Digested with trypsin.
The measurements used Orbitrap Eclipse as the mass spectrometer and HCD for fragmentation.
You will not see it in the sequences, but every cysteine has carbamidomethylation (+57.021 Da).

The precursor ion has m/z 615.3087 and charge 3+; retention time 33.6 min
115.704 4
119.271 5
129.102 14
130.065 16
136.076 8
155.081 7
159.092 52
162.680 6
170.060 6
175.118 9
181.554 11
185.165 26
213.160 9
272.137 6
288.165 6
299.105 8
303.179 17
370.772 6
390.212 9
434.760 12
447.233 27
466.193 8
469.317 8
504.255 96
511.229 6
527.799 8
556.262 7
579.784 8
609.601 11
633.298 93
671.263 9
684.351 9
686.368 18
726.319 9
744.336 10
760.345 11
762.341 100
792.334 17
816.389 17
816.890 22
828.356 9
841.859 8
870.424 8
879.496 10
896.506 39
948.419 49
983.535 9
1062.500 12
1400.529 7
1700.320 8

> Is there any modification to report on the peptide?
The answer is no.

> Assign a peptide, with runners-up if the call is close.
VLKQCGPLWEEGGSGAR, 0.99

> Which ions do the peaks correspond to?
GP internal (155.081), imm. W (159.092), y1 (175.118), a2 (185.165), b2 (213.160), y3 (303.179), y4 (390.212), y5 (447.233), b4 (469.317), y6 (504.255), y11²⁺ (579.784), y7 (633.298), b6 (686.368), y8-H2O (744.336), y8 (762.341), y15²⁺ (816.389), y15²⁺ M+1 (816.890), b8 (896.506), y9 (948.419)

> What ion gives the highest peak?
At m/z 762.341: y8, corresponding to the last 8 residues (EEGGSGAR), charge 1+.

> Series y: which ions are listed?
y1, y3, y4, y5, y6, y7, y8, y9, y11 and y15.

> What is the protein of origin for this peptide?
OTU domain-containing protein 3 (OTUD3, Q5T2D3), residues 290 to 306.

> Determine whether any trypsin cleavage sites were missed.
1 missed: after K3.